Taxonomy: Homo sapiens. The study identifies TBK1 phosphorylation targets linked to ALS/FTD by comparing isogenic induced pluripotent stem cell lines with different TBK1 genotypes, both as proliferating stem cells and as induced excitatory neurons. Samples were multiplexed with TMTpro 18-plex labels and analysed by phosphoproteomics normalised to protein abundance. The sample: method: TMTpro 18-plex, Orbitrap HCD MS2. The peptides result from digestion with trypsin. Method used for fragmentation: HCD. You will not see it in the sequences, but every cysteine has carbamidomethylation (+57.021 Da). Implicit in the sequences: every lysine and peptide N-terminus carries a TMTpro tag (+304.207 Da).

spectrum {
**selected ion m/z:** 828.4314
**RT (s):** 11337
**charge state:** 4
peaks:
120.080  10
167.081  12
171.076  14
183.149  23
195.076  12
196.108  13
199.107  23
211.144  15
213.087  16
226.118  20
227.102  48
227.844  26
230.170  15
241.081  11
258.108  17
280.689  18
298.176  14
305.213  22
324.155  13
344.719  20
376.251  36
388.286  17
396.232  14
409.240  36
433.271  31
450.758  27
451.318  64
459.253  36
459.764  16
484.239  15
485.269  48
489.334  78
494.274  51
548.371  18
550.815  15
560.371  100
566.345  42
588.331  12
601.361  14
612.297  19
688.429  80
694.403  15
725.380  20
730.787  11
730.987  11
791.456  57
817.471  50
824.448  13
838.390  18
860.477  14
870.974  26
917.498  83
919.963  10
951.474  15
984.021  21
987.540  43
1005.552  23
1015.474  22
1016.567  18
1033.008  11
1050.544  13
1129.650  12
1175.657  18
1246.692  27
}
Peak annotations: {"y1 +K": 451.32, "y2 +D": 566.35, "y3 +Q": 694.40, "y4 +P": 791.46, "y4++": 396.23, "y6 +GS[+79.9663]": 1015.47, "y14++": 919.96, "y16++ +PE": 1033.01, "b1 +A": 376.25, "b2 +L": 489.33, "b3 +A": 560.37, "b4 +Q": 688.43, "b5 +E": 817.47, "b7 +TS": 1005.55, "b9 +LG": 1175.66, "b10 +A": 1246.69, "y5-H3PO4": 860.48, "y6-H3PO4": 917.50, "y6-H3PO4++": 459.25, "y7-H3PO4": 1016.57, "y8-H3PO4": 1129.65, "y14-H3PO4++": 870.97, "y16-H3PO4++": 984.02, "b7-H2O": 987.54, "PL-CO internal": 183.15, "PE-CO internal": 199.11, "PL internal": 211.14, "PQ internal": 226.12, "PE internal": 227.10, "QE internal": 258.11, "PLS internal": 298.18, "PEP internal": 324.16, "PLSGE internal": 484.24, "PLSGEQ internal": 612.30, "tag ion": 305.21}
Best candidate: ALAQETSLGAPEPLSGEQLVGS[+79.9663]PQDK
Match confidence: 99%
PTMs: phosphorylation on S22 | Elemental formula: C128[13C]14H235N32[15N]4O51P | Error: -0.8 ppm | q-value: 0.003 | Source protein: DNA excision repair protein ERCC-6-like (ERCC6L, Q2NKX8) | Species: Homo sapiens | Observed mass: 3309.696 Da